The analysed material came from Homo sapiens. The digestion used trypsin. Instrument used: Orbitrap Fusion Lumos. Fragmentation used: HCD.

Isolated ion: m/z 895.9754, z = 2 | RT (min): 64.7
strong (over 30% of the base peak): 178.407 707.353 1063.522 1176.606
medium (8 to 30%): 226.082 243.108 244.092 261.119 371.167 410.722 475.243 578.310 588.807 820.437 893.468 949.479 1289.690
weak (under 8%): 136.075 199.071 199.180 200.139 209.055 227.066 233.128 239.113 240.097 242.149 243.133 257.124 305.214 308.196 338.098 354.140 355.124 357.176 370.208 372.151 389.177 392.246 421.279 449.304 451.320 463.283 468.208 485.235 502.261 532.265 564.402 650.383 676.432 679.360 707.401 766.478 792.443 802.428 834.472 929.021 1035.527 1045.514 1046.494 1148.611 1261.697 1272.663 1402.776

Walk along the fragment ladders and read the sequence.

Neutral mass 1789.936 Da (precursor m/z 895.9754, 2+).

y series read C-terminus first; origin at water plus a proton (19.018):
y2 261.119: +242.101 = possibly N + Q (order not shown)
y3 389.177: +128.058 = Q
y4 502.261: +113.084 = L/I
Intact peptide (MH+) less the final y ion: 1288.68 = unidentified residues

Beginning at a proton (1.007), read the b ions from the N-terminus:
b1 392.246: +391.239 = S with the terminal +304.21
b2 463.283: +71.037 = A
b3 578.310: +115.027 = D
b4 707.353: +129.043 = E
b5 820.437: +113.084 = L/I
b6 949.479: +129.042 = E
b7 1063.522: +114.043 = N
b8 1176.606: +113.084 = L/I
b9 1289.690: +113.084 = L/I
b10 1402.776: +113.086 = L/I
What remains between the final b ion and the whole peptide (MH+, less water)? 370.16 = unidentified residues

These steps get as far as (tmtpro)-SADELENLLLQ[242.101 Da], leaving the gaps open. Each L may be isoleucine.

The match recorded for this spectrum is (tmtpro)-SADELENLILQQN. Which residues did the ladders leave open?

QN weighs 242.102, for the gap of 242.101.
Calculated mass 1789.938 Da; observed 1789.936 Da.

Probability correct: 99%
Explained peaks:
ion	m/z
internal LQ	242.149
y2-H2O+	243.108
internal EL	243.133
y2-NH3+	244.092
internal QQ	257.124
y2+	261.119
cleaved tag	305.214
internal LEN	357.176
internal LQQ	370.208
y3-H2O+	371.167
y3-NH3+	372.151
y3+	389.177
b1+	392.246
b2+	463.283
y4-NH3+	485.235
y4+	502.261
b3+	578.310
a4+	679.360
b4+	707.353
a5+	792.443
b5-H2O+	802.428
b5+	820.437
b6+	949.479
a7+	1035.527
b7-H2O+	1045.514
b7-NH3+	1046.494
b7+	1063.522
a8+	1148.611
b8+	1176.606
a9+	1261.697
b9-NH3+	1272.663
b9+	1289.690
b10+	1402.776